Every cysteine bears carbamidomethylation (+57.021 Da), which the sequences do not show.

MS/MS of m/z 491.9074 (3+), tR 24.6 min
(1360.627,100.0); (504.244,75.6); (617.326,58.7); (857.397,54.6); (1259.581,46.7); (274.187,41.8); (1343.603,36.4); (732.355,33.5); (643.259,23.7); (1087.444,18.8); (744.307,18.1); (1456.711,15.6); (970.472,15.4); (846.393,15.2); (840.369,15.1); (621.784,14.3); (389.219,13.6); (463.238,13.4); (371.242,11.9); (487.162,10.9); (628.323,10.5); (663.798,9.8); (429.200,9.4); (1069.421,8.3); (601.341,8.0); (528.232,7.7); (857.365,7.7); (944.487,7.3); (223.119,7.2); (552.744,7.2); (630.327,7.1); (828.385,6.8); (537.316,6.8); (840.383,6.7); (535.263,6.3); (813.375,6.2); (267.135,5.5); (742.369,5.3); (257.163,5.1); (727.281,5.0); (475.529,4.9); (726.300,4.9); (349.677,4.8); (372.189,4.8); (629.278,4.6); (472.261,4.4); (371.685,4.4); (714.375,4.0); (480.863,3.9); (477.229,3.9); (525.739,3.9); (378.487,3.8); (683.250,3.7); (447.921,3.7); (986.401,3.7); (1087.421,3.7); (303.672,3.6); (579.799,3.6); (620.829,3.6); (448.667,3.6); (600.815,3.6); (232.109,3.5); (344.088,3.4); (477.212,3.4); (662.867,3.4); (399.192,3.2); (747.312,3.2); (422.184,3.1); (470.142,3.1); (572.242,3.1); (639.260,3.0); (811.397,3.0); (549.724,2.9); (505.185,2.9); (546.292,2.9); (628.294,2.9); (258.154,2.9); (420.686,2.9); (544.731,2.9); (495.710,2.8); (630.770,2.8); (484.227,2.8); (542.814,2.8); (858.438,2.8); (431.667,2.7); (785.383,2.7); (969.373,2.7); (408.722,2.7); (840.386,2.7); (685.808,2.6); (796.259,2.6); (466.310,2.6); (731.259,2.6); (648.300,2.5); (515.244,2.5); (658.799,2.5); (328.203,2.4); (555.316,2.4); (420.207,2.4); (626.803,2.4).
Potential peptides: {"LTRPCNDLDDVR": "99%"}
Mods: only the fixed ones
Formula: C59H100N20O22S
Calculated mass: 1472.7042 Da
Precursor mass error: -2.6 ppm
Share of listed intensity explained: 63%
Identified fragments:
m/z 257.16: y2-NH3
m/z 258.15: TR internal
m/z 274.19: y2
m/z 371.24: b3
m/z 371.69: b6(2+)
m/z 372.19: y3-NH3
m/z 389.22: y3
m/z 420.69: b7-NH3(2+)
m/z 429.20: b7(2+)
m/z 477.23: b8-NH3(2+)
m/z 487.16: PCND internal
m/z 504.24: y4
m/z 515.24: TRPC internal
m/z 528.23: RPCN internal
m/z 617.33: y5
m/z 621.78: y10-NH3(2+)
m/z 628.32: b5
m/z 714.38: a6
m/z 732.36: y6
m/z 742.37: b6
m/z 828.39: y7-H2O
m/z 840.37: b7-NH3
m/z 846.39: y7
m/z 857.40: b7
m/z 970.47: b8
m/z 1259.58: y10
m/z 1343.60: y11-NH3
m/z 1360.63: y11

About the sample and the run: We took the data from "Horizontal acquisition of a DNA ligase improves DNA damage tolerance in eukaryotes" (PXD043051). The sample was obtained from Adineta vaga. The proteins were cleaved with trypsin. Recorded on timsTOF Pro.